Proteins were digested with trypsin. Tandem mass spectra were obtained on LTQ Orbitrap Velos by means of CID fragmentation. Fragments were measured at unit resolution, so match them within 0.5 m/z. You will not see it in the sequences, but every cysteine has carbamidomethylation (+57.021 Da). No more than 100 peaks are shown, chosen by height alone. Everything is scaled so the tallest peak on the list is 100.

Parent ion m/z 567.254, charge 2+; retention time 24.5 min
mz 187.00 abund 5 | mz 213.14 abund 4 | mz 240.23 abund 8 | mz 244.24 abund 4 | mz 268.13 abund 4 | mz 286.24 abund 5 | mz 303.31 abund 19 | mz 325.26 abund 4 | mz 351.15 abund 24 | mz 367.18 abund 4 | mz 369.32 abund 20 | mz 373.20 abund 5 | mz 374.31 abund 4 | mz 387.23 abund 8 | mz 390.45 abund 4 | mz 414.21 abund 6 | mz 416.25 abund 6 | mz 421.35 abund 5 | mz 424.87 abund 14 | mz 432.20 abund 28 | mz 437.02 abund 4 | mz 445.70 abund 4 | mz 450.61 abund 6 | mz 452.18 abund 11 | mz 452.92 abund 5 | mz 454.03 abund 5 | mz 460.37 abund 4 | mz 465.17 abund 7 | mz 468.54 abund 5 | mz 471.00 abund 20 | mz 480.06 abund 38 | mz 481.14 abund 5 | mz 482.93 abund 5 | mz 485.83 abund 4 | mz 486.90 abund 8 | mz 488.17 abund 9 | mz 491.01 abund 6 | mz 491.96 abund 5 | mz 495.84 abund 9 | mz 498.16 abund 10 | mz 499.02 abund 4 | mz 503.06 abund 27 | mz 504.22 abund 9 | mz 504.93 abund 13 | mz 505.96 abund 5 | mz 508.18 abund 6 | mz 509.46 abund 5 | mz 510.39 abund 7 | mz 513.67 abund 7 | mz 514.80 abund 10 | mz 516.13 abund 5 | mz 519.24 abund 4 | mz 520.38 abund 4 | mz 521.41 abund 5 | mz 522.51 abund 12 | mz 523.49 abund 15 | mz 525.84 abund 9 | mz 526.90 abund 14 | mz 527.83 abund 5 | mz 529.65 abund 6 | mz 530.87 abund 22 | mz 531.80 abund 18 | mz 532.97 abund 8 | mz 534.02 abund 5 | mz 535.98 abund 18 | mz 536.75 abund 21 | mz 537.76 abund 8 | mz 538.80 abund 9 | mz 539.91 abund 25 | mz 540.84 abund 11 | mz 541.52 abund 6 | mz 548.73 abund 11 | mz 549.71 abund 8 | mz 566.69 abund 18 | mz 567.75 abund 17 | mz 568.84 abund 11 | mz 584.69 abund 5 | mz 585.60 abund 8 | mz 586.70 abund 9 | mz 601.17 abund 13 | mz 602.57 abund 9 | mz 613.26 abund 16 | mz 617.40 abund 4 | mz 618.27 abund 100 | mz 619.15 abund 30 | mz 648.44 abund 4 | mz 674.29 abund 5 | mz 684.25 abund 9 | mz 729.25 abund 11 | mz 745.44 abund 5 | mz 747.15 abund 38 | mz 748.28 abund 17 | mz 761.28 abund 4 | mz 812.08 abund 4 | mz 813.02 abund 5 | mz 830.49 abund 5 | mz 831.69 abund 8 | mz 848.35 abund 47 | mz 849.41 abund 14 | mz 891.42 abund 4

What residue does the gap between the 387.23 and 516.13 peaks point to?
Subtraction gives 128.90, which matches the residue mass of glutamate (E) (129.04).

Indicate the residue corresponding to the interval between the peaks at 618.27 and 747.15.
Spacing 128.88 -> glutamate (E), residue mass 129.04.

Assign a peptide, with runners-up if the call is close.
EGVTEDAEQR (confidence 99%)

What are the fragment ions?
[(187.00, "b2"), (268.13, "b3-H2O"), (303.31, "y2"), (387.23, "b4"), (414.21, "y3-H2O"), (424.87, "y7++"), (432.20, "y3"), (498.16, "b5-H2O"), (499.02, "b5-H2O iso1"), (503.06, "y4 or y9++"), (516.13, "b5"), (613.26, "b6-H2O"), (618.27, "y5"), (619.15, "y5 iso1"), (684.25, "b7-H2O"), (729.25, "y6-H2O"), (747.15, "y6"), (748.28, "y6 iso1"), (848.35, "y7"), (849.41, "y7 iso1")]

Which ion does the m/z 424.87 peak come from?
m/z 424.87 is labelled y7++, which refers to the last 7 residues (TEDAEQR), charge 2+.

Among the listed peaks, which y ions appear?
y2, y3, y5, y6 and y7.

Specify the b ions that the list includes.
b2, b4 and b5.